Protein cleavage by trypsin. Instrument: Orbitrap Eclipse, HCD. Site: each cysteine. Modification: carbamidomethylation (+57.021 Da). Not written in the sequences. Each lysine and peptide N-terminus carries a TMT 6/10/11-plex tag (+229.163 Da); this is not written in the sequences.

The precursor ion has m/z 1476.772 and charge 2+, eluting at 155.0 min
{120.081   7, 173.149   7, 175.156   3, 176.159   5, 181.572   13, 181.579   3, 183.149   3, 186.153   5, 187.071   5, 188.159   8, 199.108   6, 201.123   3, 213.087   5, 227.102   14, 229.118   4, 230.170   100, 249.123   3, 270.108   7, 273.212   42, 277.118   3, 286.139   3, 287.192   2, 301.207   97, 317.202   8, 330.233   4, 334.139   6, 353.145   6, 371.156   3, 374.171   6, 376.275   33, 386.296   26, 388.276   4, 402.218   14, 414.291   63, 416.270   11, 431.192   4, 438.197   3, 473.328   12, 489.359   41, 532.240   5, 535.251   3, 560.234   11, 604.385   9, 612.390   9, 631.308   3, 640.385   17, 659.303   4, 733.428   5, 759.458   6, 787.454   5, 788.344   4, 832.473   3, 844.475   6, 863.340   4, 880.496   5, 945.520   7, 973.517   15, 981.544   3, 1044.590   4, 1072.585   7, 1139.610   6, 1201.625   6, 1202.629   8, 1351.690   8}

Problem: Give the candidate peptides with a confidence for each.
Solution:
- ALPEFGEVEISSLPDGTTFEDIK, high

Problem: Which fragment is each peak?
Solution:
- immonium F, 120.081
- GE internal, 187.071
- PE-28 internal, 199.108
- IS internal, 201.123
- PD internal, 213.087
- PE internal, 227.102
- EV internal, 229.118
- cleaved tag, 230.170
- TF internal, 249.123
- PDG internal, 270.108
- a(1), 273.212
- EF internal, 277.118
- GEV internal, 286.139
- b(1), 301.207
- EFG internal, 334.139
- PDGT internal, 371.156
- PEF internal, 374.171
- y(1), 376.275
- a(2), 386.296
- b(2), 414.291
- PEFG internal, 431.192
- y(2), 489.359
- PEFGE internal, 560.234
- y(3), 604.385
- a(4), 612.390
- b(4), 640.385
- PEFGEV internal, 659.303
- y(4), 733.428
- a(5), 759.458
- b(5), 787.454
- b(6), 844.475
- y(5), 880.496
- a(7), 945.520
- b(7), 973.517
- y(6), 981.544
- a(8), 1044.590
- b(8), 1072.585
- y(8), 1139.610
- b(9), 1201.625
- b(9)+i, 1202.629
- y(10), 1351.690

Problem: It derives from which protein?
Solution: Transcription factor RFX3 (Rfx3, P48381), residues 329 to 351.